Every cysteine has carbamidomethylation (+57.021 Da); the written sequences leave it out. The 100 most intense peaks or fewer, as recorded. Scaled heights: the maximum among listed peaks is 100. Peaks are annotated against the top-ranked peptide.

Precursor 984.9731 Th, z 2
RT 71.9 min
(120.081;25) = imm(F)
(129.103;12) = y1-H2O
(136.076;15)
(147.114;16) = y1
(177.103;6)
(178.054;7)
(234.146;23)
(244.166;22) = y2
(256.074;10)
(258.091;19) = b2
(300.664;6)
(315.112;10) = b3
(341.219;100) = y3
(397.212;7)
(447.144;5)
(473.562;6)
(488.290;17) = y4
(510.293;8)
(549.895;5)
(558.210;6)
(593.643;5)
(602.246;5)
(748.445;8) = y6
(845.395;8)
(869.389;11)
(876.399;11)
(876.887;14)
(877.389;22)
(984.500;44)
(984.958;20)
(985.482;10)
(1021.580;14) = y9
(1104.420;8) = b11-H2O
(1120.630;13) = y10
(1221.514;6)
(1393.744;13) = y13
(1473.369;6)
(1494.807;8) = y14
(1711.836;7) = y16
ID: PCGCTGSEVSSVFIFPPK 90%
Modifications: only the fixed ones | Molecular formula: C87H133N21O27S2 | Theoretical neutral mass: 1967.9121 Da | Error: +9.9 ppm | Intensity explained: 52% | Bond coverage: 11 of 17

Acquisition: The sample material stems from Homo sapiens. The study identifies proteins that interact with GPX4. A375 and 293T cells were infected with lentivirus encoding Flag-GPX4 or empty vector, and Flag-tagged complexes were enriched with anti-Flag magnetic beads and analysed by LC-MS/MS, with the empty vector as pull-down control in each cell line. Cells lysed in NP40 buffer with protease/phosphatase inhibitors; 250 µg lysate incubated with anti-Flag magnetic beads, washed, bound proteins resolved by SDS-PAGE; LC-MS/MS on LTQ Orbitrap. Recorded for this sample: strain: A375; material: cell lysate; genotype: empty vector; extract: anti-Flag immunoprecipitation. Proteins were digested with trypsin. How were the spectra acquired? On LTQ Orbitrap, using HCD.